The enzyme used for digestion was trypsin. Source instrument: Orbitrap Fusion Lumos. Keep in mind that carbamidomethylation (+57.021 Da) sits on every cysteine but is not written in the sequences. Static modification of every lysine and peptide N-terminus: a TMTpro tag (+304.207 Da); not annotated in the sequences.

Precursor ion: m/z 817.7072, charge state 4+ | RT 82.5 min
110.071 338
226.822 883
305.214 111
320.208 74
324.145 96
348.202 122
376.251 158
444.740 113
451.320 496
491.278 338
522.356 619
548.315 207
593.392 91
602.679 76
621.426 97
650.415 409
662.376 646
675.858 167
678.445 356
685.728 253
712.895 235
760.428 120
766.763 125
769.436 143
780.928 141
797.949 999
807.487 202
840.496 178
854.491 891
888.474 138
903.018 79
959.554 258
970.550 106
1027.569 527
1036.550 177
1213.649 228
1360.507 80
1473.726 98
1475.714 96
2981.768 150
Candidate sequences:
* ADGKDIDTIGIPIHWGYEGVAK	99%
Mass error: -3.8 ppm | Share of listed intensity explained: 76% | Cleavages seen: 18 of 21 | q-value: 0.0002 | Neutral mass: 3266.800 Da
Ions assigned: 110.071 is imm. H, 305.214 is cleaved tag, 324.145 is int(HW), 348.202 is int(PIH), 376.251 is b1, 451.320 is y1, 491.278 is b2, 522.356 is y2, 548.315 is b5^2+, 621.426 is y3, 662.376 is b7^2+, 675.858 is y9^2+, 678.445 is y4, 685.728 is b14^3+, 712.895 is b8^2+, 760.428 is b9-H2O^2+, 766.763 is b16^3+, 769.436 is b9^2+, 780.928 is y11^2+, 797.949 is b10^2+, 807.487 is y5, 854.491 is b11^2+, 903.018 is b12^2+, 959.554 is b13^2+, 970.550 is y6, 1027.569 is y7, 1213.649 is y8